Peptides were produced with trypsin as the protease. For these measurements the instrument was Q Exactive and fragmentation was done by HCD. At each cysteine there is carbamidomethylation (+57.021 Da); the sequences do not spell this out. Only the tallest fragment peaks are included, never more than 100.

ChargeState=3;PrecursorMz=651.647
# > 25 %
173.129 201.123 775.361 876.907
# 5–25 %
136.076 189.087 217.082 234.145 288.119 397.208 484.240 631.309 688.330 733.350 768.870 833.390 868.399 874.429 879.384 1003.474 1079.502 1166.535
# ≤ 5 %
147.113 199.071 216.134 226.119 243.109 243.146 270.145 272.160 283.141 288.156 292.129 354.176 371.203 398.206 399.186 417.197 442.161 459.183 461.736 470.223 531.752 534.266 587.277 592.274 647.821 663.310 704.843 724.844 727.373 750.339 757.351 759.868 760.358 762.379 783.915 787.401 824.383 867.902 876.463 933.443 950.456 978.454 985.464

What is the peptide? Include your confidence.
1) SLSEAGNKYEVSGFSYSK | 99%

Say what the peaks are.
147.113  y1
234.145  y2
397.208  y3
484.240  y4
631.309  y5
688.330  y6
775.361  y7
874.429  y8
1003.474  y9
1166.535  y10
647.821  y11++
704.843  y12++
733.350  y13++
768.870  y14++
833.390  y15++
876.907  y16++
933.443  y17++
201.123  b2
288.156  b3
417.197  b4
787.401  b8
950.456  b9
1079.502  b10
216.134  y2-H2O
757.351  y7-H2O
985.464  y9-H2O
724.844  y13-NH3++
759.868  y14-H2O++
760.358  y14-NH3++
824.383  y15-H2O++
867.902  y16-H2O++
868.399  y16-NH3++
270.145  b3-H2O
399.186  b4-H2O
470.223  b5-H2O
173.129  a2
189.087  int(SE-CO)
199.071  int(SE-H2O)
217.082  int(SE)
243.109  int(AGN)
243.146  int(NK)
288.119  int(SEA)
292.129  int(SGF)
371.203  int(AGNK)
136.076  immonium Y

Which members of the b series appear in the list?
b2, b3, b4, b8, b9 and b10.

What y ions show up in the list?
y1, y2, y3, y4, y5, y6, y7, y8, y9, y10, y11, y12, y13, y14, y15, y16 and y17.